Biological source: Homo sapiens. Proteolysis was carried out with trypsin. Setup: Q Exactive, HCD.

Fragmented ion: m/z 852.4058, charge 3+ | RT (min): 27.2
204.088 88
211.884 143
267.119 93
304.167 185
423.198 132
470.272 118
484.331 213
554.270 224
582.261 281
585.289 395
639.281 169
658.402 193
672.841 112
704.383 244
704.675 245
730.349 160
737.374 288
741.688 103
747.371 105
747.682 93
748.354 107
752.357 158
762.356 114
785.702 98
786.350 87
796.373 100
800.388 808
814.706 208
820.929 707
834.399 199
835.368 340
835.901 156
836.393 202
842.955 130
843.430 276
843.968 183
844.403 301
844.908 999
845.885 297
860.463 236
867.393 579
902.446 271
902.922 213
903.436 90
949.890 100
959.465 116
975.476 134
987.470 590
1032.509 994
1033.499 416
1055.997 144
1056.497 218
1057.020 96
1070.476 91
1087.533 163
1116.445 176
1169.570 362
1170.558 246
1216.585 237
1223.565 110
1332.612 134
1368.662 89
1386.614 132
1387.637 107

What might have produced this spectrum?
1. ISDEHGIDPTGTYHGDSDLQLER | 99%

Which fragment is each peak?
304.167 -> y2 | 658.402 -> y5 | 860.463 -> y7 | 975.476 -> y8 | 1032.509 -> y9 | 1169.570 -> y10 | 585.289 -> y10++ | 1332.612 -> y11 | 796.373 -> y14++ | 844.908 -> y15++ | 987.470 -> y18++ | 1055.997 -> y19++ | 785.702 -> y21+++ | 814.706 -> y22+++ | 582.261 -> b5 | 639.281 -> b6 | 752.357 -> b7 | 867.393 -> b8 | 1223.565 -> b12 | 1386.614 -> b13 | 762.356 -> b14++ | 843.430 -> y7-NH3 | 835.901 -> y15-H2O++ | 836.393 -> y15-NH3++ | 1056.497 -> y19++ M+1